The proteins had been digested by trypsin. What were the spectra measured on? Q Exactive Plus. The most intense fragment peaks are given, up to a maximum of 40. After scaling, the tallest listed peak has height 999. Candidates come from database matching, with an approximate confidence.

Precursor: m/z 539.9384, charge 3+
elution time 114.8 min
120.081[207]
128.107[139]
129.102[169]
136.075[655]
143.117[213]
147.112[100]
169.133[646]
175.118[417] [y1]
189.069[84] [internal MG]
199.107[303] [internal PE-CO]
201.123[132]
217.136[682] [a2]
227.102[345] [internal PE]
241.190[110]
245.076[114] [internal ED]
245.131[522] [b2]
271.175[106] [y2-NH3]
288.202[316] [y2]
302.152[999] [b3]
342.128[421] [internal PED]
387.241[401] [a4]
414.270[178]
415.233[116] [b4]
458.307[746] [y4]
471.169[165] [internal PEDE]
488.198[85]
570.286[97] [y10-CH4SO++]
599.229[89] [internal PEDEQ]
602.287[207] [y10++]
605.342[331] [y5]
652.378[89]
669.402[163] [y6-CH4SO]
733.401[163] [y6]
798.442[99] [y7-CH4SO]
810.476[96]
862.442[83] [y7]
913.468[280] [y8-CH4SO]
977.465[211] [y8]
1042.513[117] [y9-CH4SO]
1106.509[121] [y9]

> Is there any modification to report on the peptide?
Reportable modification: yes; oxidation on M10.

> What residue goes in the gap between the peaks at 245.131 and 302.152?
A difference of 57.021 is observed; it matches glycine (G), residue mass 57.021.

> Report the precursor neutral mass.
1616.793 Da. Working: subtract the proton mass 1.00728 from the m/z, then multiply by 3.

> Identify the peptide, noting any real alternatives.
IMGIPEDEQM(+15.99)GLLR [99%]

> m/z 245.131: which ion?
What appears at m/z 245.131 is b2, namely the first 2 residues (IM), charge 1+.

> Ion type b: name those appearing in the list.
b2, b3 and b4.